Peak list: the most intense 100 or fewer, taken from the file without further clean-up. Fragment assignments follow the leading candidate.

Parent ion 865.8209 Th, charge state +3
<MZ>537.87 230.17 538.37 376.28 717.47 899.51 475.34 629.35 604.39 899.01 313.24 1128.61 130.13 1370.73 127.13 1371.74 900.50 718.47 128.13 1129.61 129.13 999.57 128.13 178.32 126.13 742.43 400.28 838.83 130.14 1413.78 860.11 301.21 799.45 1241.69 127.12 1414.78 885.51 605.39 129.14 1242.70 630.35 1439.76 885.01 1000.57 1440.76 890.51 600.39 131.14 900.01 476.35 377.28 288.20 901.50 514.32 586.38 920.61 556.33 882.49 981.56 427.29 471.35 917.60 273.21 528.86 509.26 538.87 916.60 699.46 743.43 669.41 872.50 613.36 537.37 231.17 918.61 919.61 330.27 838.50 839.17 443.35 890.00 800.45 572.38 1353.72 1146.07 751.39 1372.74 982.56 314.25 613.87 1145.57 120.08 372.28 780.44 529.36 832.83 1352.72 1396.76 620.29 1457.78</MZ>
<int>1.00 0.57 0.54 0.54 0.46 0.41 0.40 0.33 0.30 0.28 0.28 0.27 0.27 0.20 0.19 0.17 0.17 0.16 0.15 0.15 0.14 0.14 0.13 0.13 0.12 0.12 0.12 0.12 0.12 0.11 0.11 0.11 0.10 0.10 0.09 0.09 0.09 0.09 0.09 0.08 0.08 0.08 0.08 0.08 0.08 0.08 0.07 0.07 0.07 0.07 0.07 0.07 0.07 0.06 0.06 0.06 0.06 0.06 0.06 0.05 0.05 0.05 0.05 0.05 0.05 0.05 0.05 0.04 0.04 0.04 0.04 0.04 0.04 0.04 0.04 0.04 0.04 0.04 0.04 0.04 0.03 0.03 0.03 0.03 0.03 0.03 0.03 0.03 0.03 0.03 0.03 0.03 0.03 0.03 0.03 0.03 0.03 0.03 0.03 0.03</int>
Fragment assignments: y5++ = 537.87 | cleaved tag = 230.17 | y5++ isotope = 538.37 | y1 = 376.28 | y4 = 717.47 | y11++ isotope = 899.51 | y2 = 475.34 | b4 = 629.35 | y3 = 604.39 | y11++ = 899.01 | b9 = 1128.61 | reporter = 130.13 | b11 = 1370.73 | reporter = 127.13 | b11 isotope = 1371.74 | b7 = 900.50 | y4 isotope = 718.47 | reporter = 128.13 | b9 isotope = 1129.61 | reporter = 129.13 | b8 = 999.57 | reporter = 128.13 | reporter = 126.13 | b5 = 742.43 | b2 = 400.28 | reporter = 130.14 | b1 = 301.21 | b6 = 799.45 | b10 = 1241.69 | reporter = 127.12 | y3 isotope = 605.39 | reporter = 129.14 | b10 isotope = 1242.70 | b4 isotope = 630.35 | b8 isotope = 1000.57 | internal-K(tmt)LE = 600.39 | reporter = 131.14 | y11++ 2nd isotope = 900.01 | y2 isotope = 476.35 | y1 isotope = 377.28 | b7 isotope = 901.50 | b3 = 514.32 | y3-H2O = 586.38 | b7-H2O = 882.49 | b8-H2O = 981.56 | internal-K(tmt)L = 471.35 | a1 = 273.21 | y5-H2O++ = 528.86 | internal-C(triox)K(tmt) = 509.26 | y5++ 2nd isotope = 538.87 | y4-H2O = 699.46 | b5 isotope = 743.43 | a7 = 872.50 | y6++ = 613.36 | cleaved tag isotope = 231.17 | internal-K(tmt)L-CO = 443.35 | y11-H2O++ = 890.00 | b6 isotope = 800.45 | b11-NH3 = 1353.72 | internal-IEC(triox)K(tmt) = 751.39 | b11 2nd isotope = 1372.74 | b8-H2O isotope = 982.56 | y6++ isotope = 613.87 | a2 = 372.28 | y5-H2O++ isotope = 529.36 | b11-H2O = 1352.72
Candidate sequences:
1. (tmt)-AVNDLGTVEIEC(triox)K(tmt)LEVK(tmt), 90%
Molecular formula: C104[13C]12H198N23[15N]3O37S
Error: -1.4 ppm
Protein: Myosin-binding protein C, slow-type (Mybpc1, A0A571BEN1)
Neutral mass: 2594.441 Da

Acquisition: Source organism: Mus musculus. Experimental condition: strain: C57BL/6J; material: quadriceps muscle; extract: TiO2 phosphopeptide enrichment (acetyl-lysine flow-through); sex: female; mixed groups: young, aged, aged + Corylin, pooled reference. Digest: trypsin. Instrument for these spectra: Orbitrap Fusion Lumos.